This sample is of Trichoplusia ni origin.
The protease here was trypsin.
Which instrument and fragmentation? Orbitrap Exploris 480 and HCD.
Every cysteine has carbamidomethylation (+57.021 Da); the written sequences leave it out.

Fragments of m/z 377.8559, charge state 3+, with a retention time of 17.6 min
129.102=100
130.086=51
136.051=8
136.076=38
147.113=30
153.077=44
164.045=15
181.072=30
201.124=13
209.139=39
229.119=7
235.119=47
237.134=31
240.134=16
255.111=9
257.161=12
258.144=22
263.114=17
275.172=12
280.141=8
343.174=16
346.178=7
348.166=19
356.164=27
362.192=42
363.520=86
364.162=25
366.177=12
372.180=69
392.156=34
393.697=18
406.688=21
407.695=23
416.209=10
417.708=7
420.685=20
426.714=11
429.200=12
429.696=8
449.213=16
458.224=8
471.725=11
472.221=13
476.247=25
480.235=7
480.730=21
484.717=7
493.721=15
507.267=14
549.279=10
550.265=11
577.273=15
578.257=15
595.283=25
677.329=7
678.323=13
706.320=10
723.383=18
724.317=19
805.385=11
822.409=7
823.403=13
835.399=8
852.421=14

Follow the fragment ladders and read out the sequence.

Taking the precursor at m/z 377.8559 with its charge of 3+, we get a neutral mass of 1130.546 Da.

Start at 19.018 (water plus a proton) and follow the y series from the C-terminus:
y1 147.113: +128.095 = K
y2 275.172: +128.059 = Q
y? 723.383: +448.211 = an unresolved gap
y? 852.421: +129.038 = E
Remaining mass between the last y ion and MH+: 279.13 = an unresolved gap

b series read N-terminus first; origin at a proton (1.007):
b1 181.072: +180.065 = H with the terminal +43.01
b2 280.141: +99.069 = V

The steps fix (carb)-HVE(448.211 Da)QK, where a mass stands for residues that they leave open.

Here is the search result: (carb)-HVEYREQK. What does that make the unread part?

448.211 Da is YRE, whose residues add up to 448.207.
The whole peptide comes to 1130.547 Da, against 1130.546 measured.

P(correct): 85%
Fragment matches: 147.11 [y1], 275.17 [y2], 723.38 [y5], 362.19 [y5^2], 852.42 [y6], 426.71 [y6^2], 476.25 [y7^2], 181.07 [b1], 280.14 [b2], 429.20 [b6^2], 129.10 [y1-18], 130.09 [y1-17], 257.16 [y2-18], 258.14 [y2-17], 835.40 [y6-17], 417.71 [y6-18^2], 356.16 [b5-17^2], 420.69 [b6-17^2], 484.72 [b7-17^2], 153.08 [a1], 372.18 [precursor-17^3], 449.21 [internal-EYR], 577.27 [internal-YREQ], 578.26 [internal-EYRE], 136.08 [Y immonium]